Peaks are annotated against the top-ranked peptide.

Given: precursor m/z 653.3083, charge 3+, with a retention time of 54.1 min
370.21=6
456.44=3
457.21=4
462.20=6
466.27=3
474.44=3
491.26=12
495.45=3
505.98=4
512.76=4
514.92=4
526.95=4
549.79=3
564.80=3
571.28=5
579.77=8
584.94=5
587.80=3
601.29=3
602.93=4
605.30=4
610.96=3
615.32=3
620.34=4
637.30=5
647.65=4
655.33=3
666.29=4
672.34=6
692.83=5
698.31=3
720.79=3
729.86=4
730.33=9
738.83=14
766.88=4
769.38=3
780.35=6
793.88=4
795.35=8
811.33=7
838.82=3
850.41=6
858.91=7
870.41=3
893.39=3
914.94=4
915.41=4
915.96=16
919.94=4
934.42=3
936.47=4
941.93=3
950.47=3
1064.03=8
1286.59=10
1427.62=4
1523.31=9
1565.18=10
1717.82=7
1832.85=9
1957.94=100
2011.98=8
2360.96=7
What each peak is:
601.29,y5
672.34,y6
811.33,y7
858.91,y15++
370.21,b4
1286.59,b12
941.93,y17-H2O++
466.27,b5-NH3
647.65,precursor-NH3+++
Top hit: GALQLPSYGLFDAGFSYK and an aluminium ion in place of three protons (+23.958 Da), position not fixed by the fragments
Posterior probability: 40%
Runners-up: none in contention
Observed mass: 1956.903 Da

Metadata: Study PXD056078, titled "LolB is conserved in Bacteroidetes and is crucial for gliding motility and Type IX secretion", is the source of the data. Biological source: Flavobacterium johnsoniae. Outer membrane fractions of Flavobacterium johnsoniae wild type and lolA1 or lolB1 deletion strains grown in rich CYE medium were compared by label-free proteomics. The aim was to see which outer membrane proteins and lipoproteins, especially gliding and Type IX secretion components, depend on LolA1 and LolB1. Membranes pelleted by ultracentrifugation, inner membrane solubilized with N-lauroylsarcosine; FASP trypsin digestion; nanoElute2 60 min gradient, C18 25 cm column; timsTOF Pro PASEF; PEAKS label-free quantification. Peptides were generated by digestion with trypsin. Instrument used: timsTOF Pro.